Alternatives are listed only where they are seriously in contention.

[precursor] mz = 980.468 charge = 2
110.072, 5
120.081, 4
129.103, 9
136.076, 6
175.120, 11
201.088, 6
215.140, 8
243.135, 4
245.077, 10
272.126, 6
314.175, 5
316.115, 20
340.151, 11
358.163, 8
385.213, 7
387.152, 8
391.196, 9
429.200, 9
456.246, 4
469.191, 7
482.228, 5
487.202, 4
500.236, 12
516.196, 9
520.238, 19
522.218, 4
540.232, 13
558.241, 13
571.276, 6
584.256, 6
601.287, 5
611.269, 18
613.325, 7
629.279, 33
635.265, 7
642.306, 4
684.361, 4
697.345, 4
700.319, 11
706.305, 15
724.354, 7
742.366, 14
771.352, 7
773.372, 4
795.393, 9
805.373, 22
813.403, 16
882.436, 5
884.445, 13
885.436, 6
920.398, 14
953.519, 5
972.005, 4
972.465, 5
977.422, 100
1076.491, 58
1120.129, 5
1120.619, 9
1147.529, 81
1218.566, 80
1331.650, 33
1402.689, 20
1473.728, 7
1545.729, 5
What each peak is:
m/z 175.120: y1
m/z 391.196: y3
m/z 520.238: y4
m/z 635.265: y5
m/z 706.305: y6
m/z 805.373: y7
m/z 920.398: y8
m/z 977.422: y9
m/z 1076.491: y10
m/z 1147.529: y11
m/z 1218.566: y12
m/z 1331.650: y13
m/z 1402.689: y14
m/z 1473.728: y15
m/z 243.135: b2
m/z 358.163: b3
m/z 487.202: b4
m/z 558.241: b5
m/z 629.279: b6
m/z 742.366: b7
m/z 813.403: b8
m/z 884.445: b9
m/z 340.151: b3-H2O
m/z 469.191: b4-H2O
m/z 540.232: b5-H2O
m/z 611.269: b6-H2O
m/z 724.354: b7-H2O
m/z 795.393: b8-H2O
m/z 215.140: a2
m/z 601.287: a6
m/z 201.088: internal EA
m/z 245.077: internal DE
m/z 272.126: internal EAA
m/z 316.115: internal DEA
m/z 385.213: internal EAAL
m/z 387.152: internal DEAA
m/z 429.200: internal LDEA
Best match: ELDEAALAAVGDVADESER
Match confidence: 0.99
PTMs: none | Formula: C80H130N22O35 | Bond coverage: 16 of 18 | Species: Nitratidesulfovibrio vulgaris | Measured neutral mass: 1958.921 Da | Order not shown by the fragments: E1-L2, S17-E18

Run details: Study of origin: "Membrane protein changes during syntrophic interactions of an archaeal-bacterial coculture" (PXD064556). The study covers Nitratidesulfovibrio vulgaris str. Hildenborough and Methanococcus maripaludis S2. Sample details: material: whole cells; medium: CCMA medium, anaerobic, 37 °C; time: stationary phase. The digestion used trypsin. For these measurements the instrument was Orbitrap Exploris 480 and fragmentation was done by HCD.